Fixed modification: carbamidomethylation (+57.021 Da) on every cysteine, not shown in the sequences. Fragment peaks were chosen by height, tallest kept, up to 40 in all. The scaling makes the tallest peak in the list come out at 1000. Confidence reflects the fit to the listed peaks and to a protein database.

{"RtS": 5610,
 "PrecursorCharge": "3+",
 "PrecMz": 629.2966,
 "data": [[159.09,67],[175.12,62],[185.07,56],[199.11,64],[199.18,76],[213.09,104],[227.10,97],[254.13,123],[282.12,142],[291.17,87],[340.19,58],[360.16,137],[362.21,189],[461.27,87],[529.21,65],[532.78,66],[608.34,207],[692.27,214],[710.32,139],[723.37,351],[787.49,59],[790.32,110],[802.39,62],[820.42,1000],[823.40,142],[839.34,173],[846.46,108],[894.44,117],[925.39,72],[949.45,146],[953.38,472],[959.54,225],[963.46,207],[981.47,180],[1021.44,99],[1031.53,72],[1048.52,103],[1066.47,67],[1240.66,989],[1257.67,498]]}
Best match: YFDHEFNLPDFVAGSK (confidence 0.99)
Molecular formula: C89H120N20O26 | Theoretical neutral mass: 1884.8683 Da | Bond coverage: 9 of 15 | From protein: Juvenile hormone esterase binding protein (g.13684, A0A1B6GAU0) | Observed mass: 1884.868 Da
Marked peaks: 291.17 is y3 | 362.21 is y4 | 461.27 is y5 | 608.34 is y6 | 723.37 is y7 | 820.42 is y8 | 692.27 is b5 | 839.34 is b6 | 953.38 is b7 | 1066.47 is b8 | 925.39 is a7 | 360.16 is int. PDF | 529.21 is int. FDHE

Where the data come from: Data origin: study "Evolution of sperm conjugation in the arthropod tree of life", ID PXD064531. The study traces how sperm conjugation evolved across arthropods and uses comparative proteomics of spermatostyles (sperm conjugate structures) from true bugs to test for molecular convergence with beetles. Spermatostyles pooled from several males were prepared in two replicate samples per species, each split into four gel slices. Recorded for this sample: organism: Cuerna striata; material: spermatostyles (pooled from several males); extract: SDS-PAGE gel slice, in-gel tryptic digest; fraction: gel slice 2. Cleavage enzyme: trypsin. Data were collected on Orbitrap Fusion Lumos.